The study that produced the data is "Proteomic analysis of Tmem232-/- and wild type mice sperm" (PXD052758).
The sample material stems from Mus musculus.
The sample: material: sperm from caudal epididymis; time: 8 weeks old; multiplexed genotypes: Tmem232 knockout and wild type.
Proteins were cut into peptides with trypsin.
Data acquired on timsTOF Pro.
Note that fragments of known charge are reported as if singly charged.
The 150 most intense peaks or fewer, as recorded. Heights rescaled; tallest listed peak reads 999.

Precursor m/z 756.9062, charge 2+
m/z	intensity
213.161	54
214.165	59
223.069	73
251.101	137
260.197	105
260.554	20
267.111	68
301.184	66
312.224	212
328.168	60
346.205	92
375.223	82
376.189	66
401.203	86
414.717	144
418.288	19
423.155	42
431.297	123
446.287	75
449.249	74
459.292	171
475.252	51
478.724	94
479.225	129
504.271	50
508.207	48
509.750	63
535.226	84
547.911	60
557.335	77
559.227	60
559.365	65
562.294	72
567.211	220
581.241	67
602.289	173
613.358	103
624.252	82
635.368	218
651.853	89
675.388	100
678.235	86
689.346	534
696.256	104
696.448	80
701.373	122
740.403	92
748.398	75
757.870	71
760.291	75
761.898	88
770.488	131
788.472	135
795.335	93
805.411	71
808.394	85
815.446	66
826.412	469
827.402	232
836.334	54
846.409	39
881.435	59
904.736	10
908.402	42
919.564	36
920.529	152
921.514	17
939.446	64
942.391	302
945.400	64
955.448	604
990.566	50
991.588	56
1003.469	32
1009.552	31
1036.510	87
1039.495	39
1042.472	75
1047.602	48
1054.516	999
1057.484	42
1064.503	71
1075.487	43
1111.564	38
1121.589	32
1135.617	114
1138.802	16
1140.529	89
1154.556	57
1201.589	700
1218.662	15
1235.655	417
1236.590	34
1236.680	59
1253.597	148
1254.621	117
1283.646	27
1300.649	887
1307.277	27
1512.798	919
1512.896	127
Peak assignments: y2 +LK = 260.197, y3 +D = 375.223, y4 +E = 504.271, y6 +GQ = 689.346, y7 +H = 826.412, y8 +E = 955.448, y9 +V = 1054.516, y10 +F = 1201.589, y11 +V = 1300.649, b2 +LV = 213.161, b3 +V = 312.224, b4 +F = 459.292, b9 = 1009.552, b11 +ED = 1253.597, y7-H2O = 808.394, y9-H2O = 1036.510, y11-NH3 = 1283.646, b11-NH3 = 1236.590, parent-NH3++ = 748.398, parent = 1512.798, int(EH) = 267.111, int(FVE) = 376.189, int(VFVE) = 475.252
Peptide: LVVFVEHGQEDLK
Posterior probability: 99%
Alternatives: nothing close
Modifications: none | Error: -0.4 ppm | Explained intensity: 49% | Bonds covered: 9 of 12 | Protein match: Calcineurin subunit B type 2 (Ppp3r2, Q63811) | Species: Mus musculus | Order not fixed by the main ion series: L1-V2, G8-Q9, L12-K13